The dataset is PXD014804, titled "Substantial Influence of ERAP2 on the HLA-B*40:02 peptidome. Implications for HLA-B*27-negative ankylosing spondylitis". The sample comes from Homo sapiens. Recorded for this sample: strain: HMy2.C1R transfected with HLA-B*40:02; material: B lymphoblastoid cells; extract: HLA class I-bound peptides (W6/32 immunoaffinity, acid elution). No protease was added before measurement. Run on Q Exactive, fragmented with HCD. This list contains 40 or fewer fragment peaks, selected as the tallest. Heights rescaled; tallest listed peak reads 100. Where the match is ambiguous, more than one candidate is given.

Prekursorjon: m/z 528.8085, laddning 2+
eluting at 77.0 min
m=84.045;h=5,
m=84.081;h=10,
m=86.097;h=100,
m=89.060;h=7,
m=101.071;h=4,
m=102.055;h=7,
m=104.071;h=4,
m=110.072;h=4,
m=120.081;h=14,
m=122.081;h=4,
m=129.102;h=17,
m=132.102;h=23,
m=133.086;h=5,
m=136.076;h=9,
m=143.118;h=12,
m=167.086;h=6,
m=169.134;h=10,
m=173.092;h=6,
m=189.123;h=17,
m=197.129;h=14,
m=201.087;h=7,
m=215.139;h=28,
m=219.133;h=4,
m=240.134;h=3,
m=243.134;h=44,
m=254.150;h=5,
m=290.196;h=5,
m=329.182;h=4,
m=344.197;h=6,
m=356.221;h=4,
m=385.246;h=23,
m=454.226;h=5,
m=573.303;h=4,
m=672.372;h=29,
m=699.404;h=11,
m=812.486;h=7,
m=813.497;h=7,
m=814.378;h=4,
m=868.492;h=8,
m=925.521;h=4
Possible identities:
1) KEAPFVPVGI | 99%
Theoretical neutral mass: 1055.6015 Da
Share of listed intensity explained: 61%
Cleavages seen: 5 of 9
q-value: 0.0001
Species: Homo sapiens
Residues the ladder does not order: K1-A3, P4-F5, P7-V8
Interpreted peaks:
m=84.045;h=5 [imm. E-H2O],
m=84.081;h=10 [imm. K-NH3],
m=86.097;h=100 [imm. L/I],
m=89.060;h=7 [unassigned],
m=101.071;h=4 [unassigned],
m=102.055;h=7 [imm. E],
m=104.071;h=4 [unassigned],
m=110.072;h=4 [unassigned],
m=120.081;h=14 [imm. F],
m=122.081;h=4 [unassigned],
m=129.102;h=17 [unassigned],
m=132.102;h=23 [y1],
m=133.086;h=5 [unassigned],
m=136.076;h=9 [unassigned],
m=143.118;h=12 [unassigned],
m=167.086;h=6 [unassigned],
m=169.134;h=10 [int(VP-CO)],
m=173.092;h=6 [int(EA-CO)],
m=189.123;h=17 [y2],
m=197.129;h=14 [int(VP)],
m=201.087;h=7 [int(EA)],
m=215.139;h=28 [unassigned],
m=219.133;h=4 [unassigned],
m=240.134;h=3 [b2-H2O],
m=243.134;h=44 [unassigned],
m=254.150;h=5 [int(PVG)],
m=290.196;h=5 [unassigned],
m=329.182;h=4 [b3],
m=344.197;h=6 [int(PFV)],
m=356.221;h=4 [unassigned],
m=385.246;h=23 [y4],
m=454.226;h=5 [unassigned],
m=573.303;h=4 [b5],
m=672.372;h=29 [b6],
m=699.404;h=11 [unassigned],
m=812.486;h=7 [unassigned],
m=813.497;h=7 [unassigned],
m=814.378;h=4 [unassigned],
m=868.492;h=8 [b8],
m=925.521;h=4 [b9]